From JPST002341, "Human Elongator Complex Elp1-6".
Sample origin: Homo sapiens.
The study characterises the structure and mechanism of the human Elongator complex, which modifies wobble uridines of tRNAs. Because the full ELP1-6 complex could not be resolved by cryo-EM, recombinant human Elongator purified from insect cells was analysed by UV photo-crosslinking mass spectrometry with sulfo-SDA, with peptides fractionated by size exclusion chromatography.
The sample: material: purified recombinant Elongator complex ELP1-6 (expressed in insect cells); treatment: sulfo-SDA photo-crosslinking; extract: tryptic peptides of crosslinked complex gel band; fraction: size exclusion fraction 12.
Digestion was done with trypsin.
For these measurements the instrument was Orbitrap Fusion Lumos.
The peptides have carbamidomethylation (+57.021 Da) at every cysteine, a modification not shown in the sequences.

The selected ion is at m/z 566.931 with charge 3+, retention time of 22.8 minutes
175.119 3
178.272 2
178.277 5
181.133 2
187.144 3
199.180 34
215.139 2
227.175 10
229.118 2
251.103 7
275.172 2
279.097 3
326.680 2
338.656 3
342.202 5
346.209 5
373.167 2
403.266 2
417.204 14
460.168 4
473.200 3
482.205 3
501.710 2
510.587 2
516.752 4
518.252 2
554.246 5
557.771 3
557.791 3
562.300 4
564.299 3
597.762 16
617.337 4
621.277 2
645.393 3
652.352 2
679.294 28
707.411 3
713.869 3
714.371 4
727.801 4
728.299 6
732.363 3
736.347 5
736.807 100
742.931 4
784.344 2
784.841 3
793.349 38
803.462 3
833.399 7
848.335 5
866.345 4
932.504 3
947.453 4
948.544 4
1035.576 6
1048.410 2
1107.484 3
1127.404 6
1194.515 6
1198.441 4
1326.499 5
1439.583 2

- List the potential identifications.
  ILDYSCSQDRDAQK, 99%

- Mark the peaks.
  199.18 a2; 227.18 b2; 229.12 int(LD); 251.10 int(YS); 275.17 y2; 279.10 int(DY); 342.20 b3; 346.21 y3; 554.25 y9^2; 597.76 y10^2; 617.34 y5; 679.29 y11^2; 727.80 y12-H2O^2; 728.30 y12-NH3^2; 732.36 y6; 736.81 y12^2; 784.34 y13-H2O^2; 784.84 y13-NH3^2; 793.35 y13^2; 947.45 y8; 1107.48 y9; 1194.52 y10

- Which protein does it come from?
  Ubiquitin carboxyl-terminal hydrolase 9Y (USP9Y, O00507), residues 536 to 549.

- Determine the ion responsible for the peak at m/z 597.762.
  Peak at m/z 597.762, assigned y10^2: the last 10 residues (SCSQDRDAQK), charge 2+.

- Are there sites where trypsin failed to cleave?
  missed=1; after R10.

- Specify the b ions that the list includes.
  b2 and b3.